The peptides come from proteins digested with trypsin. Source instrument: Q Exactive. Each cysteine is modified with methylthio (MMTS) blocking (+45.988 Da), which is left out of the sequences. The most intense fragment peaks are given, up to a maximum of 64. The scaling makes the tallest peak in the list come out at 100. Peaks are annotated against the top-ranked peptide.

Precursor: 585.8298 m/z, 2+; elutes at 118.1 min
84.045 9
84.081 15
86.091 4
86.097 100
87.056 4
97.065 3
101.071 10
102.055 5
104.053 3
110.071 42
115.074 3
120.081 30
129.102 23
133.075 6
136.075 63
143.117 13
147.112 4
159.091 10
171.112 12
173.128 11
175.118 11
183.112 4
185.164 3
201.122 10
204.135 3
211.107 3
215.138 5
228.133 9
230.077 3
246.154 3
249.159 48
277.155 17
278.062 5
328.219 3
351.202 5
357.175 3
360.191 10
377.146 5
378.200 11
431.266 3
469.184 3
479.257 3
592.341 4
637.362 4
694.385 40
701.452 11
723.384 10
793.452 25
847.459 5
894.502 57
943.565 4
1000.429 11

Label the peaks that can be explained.
175.12: y1 +R, 637.36: y5, 694.39: y6 +G, 793.45: y7 +V, 894.50: y8 +T, 277.16: b2 +YL, 378.20: b3 +T, 360.19: b3-H2O, 249.16: a2, 173.13: internal TV-CO, 183.11: internal TV-H2O, 201.12: internal TV, 215.14: internal LT, 86.10: imm L/I, 120.08: imm F, 136.08: imm Y

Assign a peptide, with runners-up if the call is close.
YLTVGTFITR
Estimated confidence: almost certain
Runners-up: -

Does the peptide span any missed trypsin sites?
Zero.